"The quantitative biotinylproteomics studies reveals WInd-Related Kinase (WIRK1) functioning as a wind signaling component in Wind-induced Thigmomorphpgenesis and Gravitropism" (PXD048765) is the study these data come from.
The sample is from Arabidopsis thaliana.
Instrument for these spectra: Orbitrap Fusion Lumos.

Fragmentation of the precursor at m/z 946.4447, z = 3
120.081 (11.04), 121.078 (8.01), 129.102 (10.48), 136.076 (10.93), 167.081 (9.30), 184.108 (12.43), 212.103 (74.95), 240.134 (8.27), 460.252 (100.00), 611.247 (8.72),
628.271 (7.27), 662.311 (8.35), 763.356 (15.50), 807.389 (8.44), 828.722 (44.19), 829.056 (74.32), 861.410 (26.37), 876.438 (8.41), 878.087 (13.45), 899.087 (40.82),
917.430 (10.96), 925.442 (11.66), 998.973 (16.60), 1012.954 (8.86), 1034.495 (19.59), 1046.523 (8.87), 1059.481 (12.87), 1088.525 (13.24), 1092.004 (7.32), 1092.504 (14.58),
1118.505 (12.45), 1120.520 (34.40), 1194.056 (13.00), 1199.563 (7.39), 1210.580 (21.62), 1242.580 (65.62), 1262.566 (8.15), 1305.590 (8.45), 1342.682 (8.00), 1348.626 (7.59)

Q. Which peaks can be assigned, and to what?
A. 460.25 (y4), 662.31 (y6), 763.36 (y7), 876.44 (y8), 861.41 (y15 2+), 925.44 (y16 2+), 998.97 (y17 2+), 1034.50 (y18 2+), 1092.00 (y19 2+), 1120.52 (y20 2+), 1194.06 (y21 2+), 1242.58 (y22 2+), 899.09 (y24 3+), 240.13 (b3), 1088.53 (b20 2+), 1210.58 (y22-CH4SO 2+), 184.11 (int PN-CO), 212.10 (int PN), 628.27 (int PNPFGD), 120.08 (imm. F), 1092.50 (y19 2+ iso1)

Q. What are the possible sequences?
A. AAPNPFGDAFQGPEM[+15.9949]WTKLTSDPSTR [firm]